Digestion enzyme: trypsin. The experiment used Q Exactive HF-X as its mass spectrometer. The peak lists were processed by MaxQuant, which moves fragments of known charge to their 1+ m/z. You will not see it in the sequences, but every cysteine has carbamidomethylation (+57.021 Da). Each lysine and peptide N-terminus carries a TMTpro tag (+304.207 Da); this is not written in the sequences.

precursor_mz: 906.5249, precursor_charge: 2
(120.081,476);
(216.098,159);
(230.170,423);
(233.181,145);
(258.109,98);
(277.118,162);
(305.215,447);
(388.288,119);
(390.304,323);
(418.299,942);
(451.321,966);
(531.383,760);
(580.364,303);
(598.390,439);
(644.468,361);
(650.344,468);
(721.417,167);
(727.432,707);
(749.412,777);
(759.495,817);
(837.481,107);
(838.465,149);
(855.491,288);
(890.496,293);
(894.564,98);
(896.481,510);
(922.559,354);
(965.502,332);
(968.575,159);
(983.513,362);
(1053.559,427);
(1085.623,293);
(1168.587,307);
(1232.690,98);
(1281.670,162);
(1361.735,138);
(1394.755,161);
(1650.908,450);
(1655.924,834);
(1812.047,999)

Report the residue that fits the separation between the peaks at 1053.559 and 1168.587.
The residue mass of aspartate (D) is 115.027, which matches the gap of 115.028.

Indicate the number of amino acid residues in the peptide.
A total of 9 residues.

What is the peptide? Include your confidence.
LLIDYYFEK 99%

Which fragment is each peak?
1812.047  precursor
451.321  y1
418.299  b1
759.495  b4
531.383  b2
727.432  y3
120.081  F immonium
305.215  intact tag
1053.559  y5
644.468  b3
922.559  b5
390.304  a1
1168.587  y6
580.364  y2
890.496  y4
1085.623  b6
1281.670  y7
277.118  internal FE
1394.755  y8
1361.735  b8
1232.690  b7
894.564  a5

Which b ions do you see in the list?
b1, b2, b3, b4, b5, b6, b7 and b8.